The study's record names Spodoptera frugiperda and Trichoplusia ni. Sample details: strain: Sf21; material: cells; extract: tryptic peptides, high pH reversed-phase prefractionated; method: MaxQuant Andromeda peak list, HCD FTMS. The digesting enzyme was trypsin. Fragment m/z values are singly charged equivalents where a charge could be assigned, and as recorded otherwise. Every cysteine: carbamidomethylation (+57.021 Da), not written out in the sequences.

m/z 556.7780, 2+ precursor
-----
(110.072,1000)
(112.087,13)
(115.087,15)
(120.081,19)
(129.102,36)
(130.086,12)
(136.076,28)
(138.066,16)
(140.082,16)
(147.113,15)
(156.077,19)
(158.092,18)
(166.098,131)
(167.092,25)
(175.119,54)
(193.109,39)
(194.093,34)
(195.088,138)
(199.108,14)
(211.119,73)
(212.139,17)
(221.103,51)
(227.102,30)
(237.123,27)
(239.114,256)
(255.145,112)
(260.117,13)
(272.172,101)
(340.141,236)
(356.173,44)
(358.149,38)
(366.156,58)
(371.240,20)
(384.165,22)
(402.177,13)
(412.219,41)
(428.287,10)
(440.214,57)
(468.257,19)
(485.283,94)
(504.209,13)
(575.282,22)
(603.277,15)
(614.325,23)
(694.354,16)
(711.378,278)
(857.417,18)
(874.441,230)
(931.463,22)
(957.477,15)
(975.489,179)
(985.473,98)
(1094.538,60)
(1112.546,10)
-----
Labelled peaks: 110.072 = H immonium | 112.087 = R-NH3 immonium | 136.076 = Y immonium | 158.092 = y(1)-NH3 | 175.119 = y(1) | 199.108 = internal PE-CO | 211.119 = a(2) | 221.103 = b(2)-H2O | 227.102 = internal PE | 239.114 = b(2) | 255.145 = y(2)-NH3 | 272.172 = y(2) | 371.240 = y(3) | 384.165 = b(3)-H2O | 402.177 = b(3) | 440.214 = internal PENV | 468.257 = y(4)-NH3 | 485.283 = y(4) | 504.209 = internal YPEN | 614.325 = y(5) | 694.354 = y(6)-NH3 | 711.378 = y(6) | 857.417 = y(7)-NH3 | 874.441 = y(7) | 957.477 = y(8)-H2O | 975.489 = y(8) | 1112.546 = parent
First choice: HTYPENVPR (99%)
PTMs: none
Molecular formula: C49H73N15O15
Calculated monoisotopic mass: 1111.5411 Da
Explained intensity: 69%